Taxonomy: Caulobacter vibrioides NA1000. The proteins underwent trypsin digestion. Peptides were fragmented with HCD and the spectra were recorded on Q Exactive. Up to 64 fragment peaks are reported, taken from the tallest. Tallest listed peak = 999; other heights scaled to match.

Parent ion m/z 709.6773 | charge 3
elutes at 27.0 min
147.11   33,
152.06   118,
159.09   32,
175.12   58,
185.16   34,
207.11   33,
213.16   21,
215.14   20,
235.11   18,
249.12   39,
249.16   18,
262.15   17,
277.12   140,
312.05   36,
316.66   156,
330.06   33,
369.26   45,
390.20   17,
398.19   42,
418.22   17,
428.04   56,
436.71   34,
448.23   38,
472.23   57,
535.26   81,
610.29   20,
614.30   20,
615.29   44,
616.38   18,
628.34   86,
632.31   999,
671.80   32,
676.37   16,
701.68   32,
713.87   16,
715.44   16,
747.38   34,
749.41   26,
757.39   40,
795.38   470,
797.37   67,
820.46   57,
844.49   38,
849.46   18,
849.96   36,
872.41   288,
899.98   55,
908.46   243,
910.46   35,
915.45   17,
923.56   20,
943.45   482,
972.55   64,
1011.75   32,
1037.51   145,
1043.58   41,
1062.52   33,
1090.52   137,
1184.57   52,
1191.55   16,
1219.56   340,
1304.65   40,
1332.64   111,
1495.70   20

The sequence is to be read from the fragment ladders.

Precursor m/z 709.6773 at 3+ works out to 2126.010 Da neutral mass.

Reading from the C-terminal end, the y series starts at water plus a proton (19.018):
y1 175.12: +156.10 = R
y2 262.15: +87.03 = S
y3 448.23: +186.08 = W
y4 535.26: +87.03 = S
y5 632.31: +97.05 = P
y6 795.38: +163.07 = Y
y7 908.46: +113.08 = L/I
y8 1037.51: +129.05 = E
y9 1184.57: +147.06 = F
What remains between the final y ion and the whole peptide (MH+)? 942.45 = a gap that this step does not resolve

Reading from the N-terminal end, the b series starts at a proton (1.007):
b 369.26: +368.25 = a gap that this step does not resolve
b 628.34: +259.08 = a gap that may be M + Q (this step gives no order)
b 757.39: +129.05 = E
b 872.41: +115.02 = D
b 943.45: +71.04 = A
b 1090.52: +147.07 = F
b 1219.56: +129.04 = E
b 1332.64: +113.08 = L/I
b 1495.70: +163.06 = Y

What the steps support is [gap 368.25][gap 259.08]EDAFELYPSWSR; they leave the rest open. Read L as L or I.

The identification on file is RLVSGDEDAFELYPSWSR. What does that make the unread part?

The gap of 368.25 is RLV, calculated 368.254.
The gap of 259.08 is SGD, calculated 259.080.
Peptide mass: 2126.007 Da (calculated).

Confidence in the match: confident
Identified fragments: 175.12 is y1 +R, 262.15 is y2 +S, 448.23 is y3 +W, 535.26 is y4 +S, 632.31 is y5 +P, 316.66 is y5 2+, 795.38 is y6 +Y, 398.19 is y6 2+, 908.46 is y7 +L, 1037.51 is y8 +E, 1184.57 is y9 +F, 369.26 is b3 +RLV, 628.34 is b6 +SGD, 757.39 is b7 +E, 872.41 is b8 +D, 436.71 is b8 2+, 943.45 is b9 +A, 472.23 is b9 2+, 1090.52 is b10 +F, 1219.56 is b11 +E, 610.29 is b11 2+, 1332.64 is b12 +L, 1495.70 is b13 +Y, 614.30 is y5-H2O, 615.29 is y5-NH3, 915.45 is a9, 1062.52 is a10, 1304.65 is a12, 185.16 is internal LV-CO, 213.16 is internal LV, 249.12 is internal FE-CO, 277.12 is internal FE, 390.20 is internal FEL, 159.09 is Imm-W